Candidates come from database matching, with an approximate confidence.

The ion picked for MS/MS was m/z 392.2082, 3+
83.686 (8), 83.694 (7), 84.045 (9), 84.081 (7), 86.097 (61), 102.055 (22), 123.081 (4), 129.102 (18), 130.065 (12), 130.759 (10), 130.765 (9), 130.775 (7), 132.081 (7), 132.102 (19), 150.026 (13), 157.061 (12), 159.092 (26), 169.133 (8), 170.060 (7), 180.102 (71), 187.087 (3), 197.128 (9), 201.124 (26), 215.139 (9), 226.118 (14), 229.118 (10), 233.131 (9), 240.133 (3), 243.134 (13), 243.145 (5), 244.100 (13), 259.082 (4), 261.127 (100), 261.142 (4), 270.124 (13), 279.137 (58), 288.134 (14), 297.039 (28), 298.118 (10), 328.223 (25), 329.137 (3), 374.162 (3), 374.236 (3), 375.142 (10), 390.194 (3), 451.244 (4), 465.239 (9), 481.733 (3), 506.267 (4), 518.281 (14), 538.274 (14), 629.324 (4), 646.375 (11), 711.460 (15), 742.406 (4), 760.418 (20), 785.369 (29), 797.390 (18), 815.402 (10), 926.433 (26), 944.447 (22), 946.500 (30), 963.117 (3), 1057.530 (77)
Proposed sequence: VEWNKKEEL
How sure: 99%
Molecular formula: C53H83N13O17
Monoisotopic mass: 1173.6030 Da
Intensity explained: 36%
Identified fragments: 132.102 [y1], 261.142 [y2], 518.281 [y4], 646.375 [y5], 760.418 [y6], 946.500 [y7], 538.274 [y8²⁺], 229.118 [b2], 243.134 [y2-H2O], 742.406 [y6-H2O], 465.239 [y7-NH3²⁺], 1057.530 [y8-H2O], 201.124 [a2], 84.045 [immonium E-H2O], 84.081 [immonium K-NH3], 86.097 [immonium L/I], 102.055 [immonium E], 159.092 [immonium W]

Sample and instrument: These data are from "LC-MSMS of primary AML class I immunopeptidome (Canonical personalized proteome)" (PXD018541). organism=Homo sapiens. The peptides were analyzed without enzymatic digestion. The measurements were made on Q Exactive HF.